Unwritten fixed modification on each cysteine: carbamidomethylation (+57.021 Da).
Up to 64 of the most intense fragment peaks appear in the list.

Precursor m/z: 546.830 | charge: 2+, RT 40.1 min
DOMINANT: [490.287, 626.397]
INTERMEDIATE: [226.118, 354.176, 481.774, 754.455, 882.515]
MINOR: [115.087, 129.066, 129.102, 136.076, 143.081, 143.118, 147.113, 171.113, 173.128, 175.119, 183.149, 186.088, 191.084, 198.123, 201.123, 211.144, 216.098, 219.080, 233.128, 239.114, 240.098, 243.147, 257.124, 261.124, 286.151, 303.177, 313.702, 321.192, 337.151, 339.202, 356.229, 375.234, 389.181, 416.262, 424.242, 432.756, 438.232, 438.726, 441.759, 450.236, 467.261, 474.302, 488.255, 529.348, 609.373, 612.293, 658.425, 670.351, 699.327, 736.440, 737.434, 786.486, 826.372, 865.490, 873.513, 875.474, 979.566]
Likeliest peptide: LPQQPLLQR [0.99]
Modified residues: none
Chemical formula: C49H85N15O13
Backbone bonds with an ion: 8 of 8
Protein: E3 ubiquitin-protein ligase TRIM41 (TRIM41, Q8WV44)
Order not shown by the fragments: none
Fragment matches: 175.12: y1; 183.15: a2; 198.12: internal PQ-CO; 211.14: b2; 226.12: internal PQ; 257.12: internal QQ; 286.15: y2-NH3; 303.18: y2; 313.70: y5 2+; 321.19: b3-H2O; 339.20: b3; 354.18: internal PQQ; 416.26: y3; 441.76: y7 2+; 450.24: b4-NH3; 467.26: b4; 481.77: y8-NH3 2+; 490.29: y8 2+; 529.35: y4; 609.37: y5-NH3; 626.40: y5; 737.43: y6-NH3; 754.46: y6; 865.49: y7-NH3; 882.52: y7; 979.57: y8

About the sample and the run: Species: Homo sapiens. Fragmentation type: HCD.